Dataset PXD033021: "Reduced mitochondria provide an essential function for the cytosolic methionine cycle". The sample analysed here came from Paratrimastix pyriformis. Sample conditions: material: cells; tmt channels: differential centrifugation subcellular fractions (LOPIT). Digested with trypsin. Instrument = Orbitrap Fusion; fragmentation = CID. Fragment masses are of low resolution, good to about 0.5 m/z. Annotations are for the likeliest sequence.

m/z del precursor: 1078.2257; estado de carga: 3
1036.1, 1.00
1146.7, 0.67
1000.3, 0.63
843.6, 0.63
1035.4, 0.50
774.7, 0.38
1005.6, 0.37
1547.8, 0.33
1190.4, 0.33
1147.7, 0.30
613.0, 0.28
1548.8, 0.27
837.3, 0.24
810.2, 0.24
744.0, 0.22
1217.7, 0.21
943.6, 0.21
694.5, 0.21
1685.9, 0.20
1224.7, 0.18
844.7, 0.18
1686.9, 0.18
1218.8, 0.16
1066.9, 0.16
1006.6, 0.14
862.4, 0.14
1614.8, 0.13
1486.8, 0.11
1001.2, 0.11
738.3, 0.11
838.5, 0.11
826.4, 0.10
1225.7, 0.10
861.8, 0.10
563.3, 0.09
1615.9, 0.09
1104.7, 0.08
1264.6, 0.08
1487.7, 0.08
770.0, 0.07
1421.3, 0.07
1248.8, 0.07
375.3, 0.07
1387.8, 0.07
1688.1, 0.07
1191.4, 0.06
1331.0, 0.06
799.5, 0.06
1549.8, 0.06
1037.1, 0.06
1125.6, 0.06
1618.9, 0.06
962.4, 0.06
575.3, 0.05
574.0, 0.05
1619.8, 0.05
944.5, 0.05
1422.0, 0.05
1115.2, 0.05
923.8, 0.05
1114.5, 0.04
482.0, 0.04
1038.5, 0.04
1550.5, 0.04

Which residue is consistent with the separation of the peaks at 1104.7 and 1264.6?
They sit 159.9 apart, and that matches cysteine (C) with carbamidomethylation (residue mass 160.0).

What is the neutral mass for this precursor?
Using (m/z − 1.00728) × 3, the mass is 3231.655 Da.

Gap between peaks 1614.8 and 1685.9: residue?
The spacing comes out at 71.1. That corresponds to alanine (A), residue mass 71.0.

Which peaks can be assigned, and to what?
y3 375.3 | y6 738.3 | y9 1005.6 | y10 1104.7 | y11 1264.6 | y14 1547.8 | y14^2+ 774.7 | y15 1618.9 | y15^2+ 810.2 | y17^2+ 923.8 | y21^2+ 1217.7 | b5 799.5 | b6 962.4 | b7 1125.6 | b7^2+ 563.3 | b8 1224.7 | b8^2+ 613.0 | b9 1387.8 | b9^2+ 694.5 | b10 1486.8 | b10^2+ 744.0 | b11 1614.8 | b12 1685.9 | b12^2+ 843.6 | b17^2+ 1114.5 | y9 13C 1006.6 | b8 13C 1225.7 | b10 13C 1487.7 | y14 13C 1548.8 | b11 13C 1615.9 | y15 13C 1619.8 | b12 13C 1686.9

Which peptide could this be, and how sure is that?
[TMT6plex]-LMEPVYYVYVQAPADC[Carbamidomethyl]VPAVYTVLSR
Est. probability: 99%

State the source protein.
Small nuclear ribonucleoprotein component (PAPYR_3939, A0ABQ8UKZ9), residues 850 to 875.